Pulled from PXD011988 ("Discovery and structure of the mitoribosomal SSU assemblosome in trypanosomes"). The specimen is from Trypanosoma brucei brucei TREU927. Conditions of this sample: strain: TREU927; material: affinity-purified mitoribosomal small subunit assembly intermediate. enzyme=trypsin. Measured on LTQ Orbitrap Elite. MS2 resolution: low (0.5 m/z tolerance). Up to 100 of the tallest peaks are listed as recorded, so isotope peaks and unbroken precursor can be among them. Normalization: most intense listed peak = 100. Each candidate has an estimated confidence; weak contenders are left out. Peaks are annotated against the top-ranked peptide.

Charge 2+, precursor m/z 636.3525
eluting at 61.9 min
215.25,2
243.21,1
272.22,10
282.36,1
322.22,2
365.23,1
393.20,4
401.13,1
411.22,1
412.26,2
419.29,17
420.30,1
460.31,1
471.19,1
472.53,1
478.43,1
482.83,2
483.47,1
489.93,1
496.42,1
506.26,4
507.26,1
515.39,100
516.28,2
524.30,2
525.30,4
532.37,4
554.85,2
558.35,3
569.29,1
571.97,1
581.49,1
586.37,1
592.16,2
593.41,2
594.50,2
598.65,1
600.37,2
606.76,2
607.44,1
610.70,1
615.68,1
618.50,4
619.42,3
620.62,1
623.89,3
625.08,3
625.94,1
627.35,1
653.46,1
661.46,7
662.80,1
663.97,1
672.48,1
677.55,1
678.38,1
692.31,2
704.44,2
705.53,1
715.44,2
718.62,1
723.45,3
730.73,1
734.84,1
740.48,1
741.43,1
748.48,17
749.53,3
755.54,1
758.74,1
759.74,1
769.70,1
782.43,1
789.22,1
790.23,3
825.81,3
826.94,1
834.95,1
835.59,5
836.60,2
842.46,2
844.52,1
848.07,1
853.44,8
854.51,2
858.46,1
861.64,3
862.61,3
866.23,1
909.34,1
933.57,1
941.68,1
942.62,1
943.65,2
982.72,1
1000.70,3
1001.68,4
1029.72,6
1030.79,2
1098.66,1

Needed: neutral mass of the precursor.
1270.690 Da, calculated as (m/z − 1.00728) × 2.

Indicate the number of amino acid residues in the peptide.
It contains 11 residues.

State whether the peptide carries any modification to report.
The answer is no.

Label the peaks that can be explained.
272.22 y2 | 419.29 y3 | 532.37 y4 | 661.46 y5 | 748.48 y6 | 861.64 y7 | 1029.72 y9 | 524.30 b5 | 853.44 b8 | 1000.70 b9 | 322.22 b3-H2O | 393.20 b4-H2O | 593.41 b6-H2O | 723.45 b7-NH3 | 835.59 b8-H2O | 515.39 y9++ or y4-NH3 | 420.30 y3 M+1 | 749.53 y6 M+1 | 836.60 b8-H2O M+1 | 854.51 b8 M+1 | 1030.79 y9 M+1

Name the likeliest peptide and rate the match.
ELPALSEIFPR 99%